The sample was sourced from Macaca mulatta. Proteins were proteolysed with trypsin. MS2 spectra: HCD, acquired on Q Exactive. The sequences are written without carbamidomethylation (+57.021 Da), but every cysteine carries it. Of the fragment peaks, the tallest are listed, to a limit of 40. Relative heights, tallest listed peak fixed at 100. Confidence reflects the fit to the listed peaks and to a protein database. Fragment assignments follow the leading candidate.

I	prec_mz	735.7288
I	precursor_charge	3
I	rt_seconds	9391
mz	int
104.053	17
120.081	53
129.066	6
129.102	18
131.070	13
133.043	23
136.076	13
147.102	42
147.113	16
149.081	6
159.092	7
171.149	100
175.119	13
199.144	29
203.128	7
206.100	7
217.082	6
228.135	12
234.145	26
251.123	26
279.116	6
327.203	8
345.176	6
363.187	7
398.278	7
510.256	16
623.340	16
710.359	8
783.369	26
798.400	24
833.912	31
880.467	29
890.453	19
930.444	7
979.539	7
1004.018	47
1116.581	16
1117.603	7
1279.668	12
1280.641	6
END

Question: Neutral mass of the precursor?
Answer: Mass (neutral) 2204.165 Da, computed as (m/z − 1.00728) × 3.

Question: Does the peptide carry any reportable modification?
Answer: No reportable modification.

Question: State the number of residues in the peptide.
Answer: A total of 20 residues.

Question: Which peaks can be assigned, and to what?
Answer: a2 = 171.149 | y18++ = 1004.018 | y14++ = 833.912 | b2 = 199.144 | y7 = 880.467 | y13++ = 798.400 | imm(C(cam)) = 133.043 | y15++ = 890.453 | imm(M) = 104.053 | y9 = 1116.581 | imm(Y) = 136.076 | y1 = 175.119 | int(GGL) = 228.135 | y10 = 1279.668 | int(VGGL) = 327.203 | y5 = 710.359 | y8 = 979.539 | int(AG) = 129.066

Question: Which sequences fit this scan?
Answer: VVGGLLAGQMYHVAVVCYLR (confidence 0.99)

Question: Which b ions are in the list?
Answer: b2.

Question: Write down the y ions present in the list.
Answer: y1, y5, y7, y8, y9, y10, y13, y14, y15 and y18.

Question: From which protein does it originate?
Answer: Collagen alpha-3(VI) chain (COL6A3, F7AG99), residues 3042 to 3061.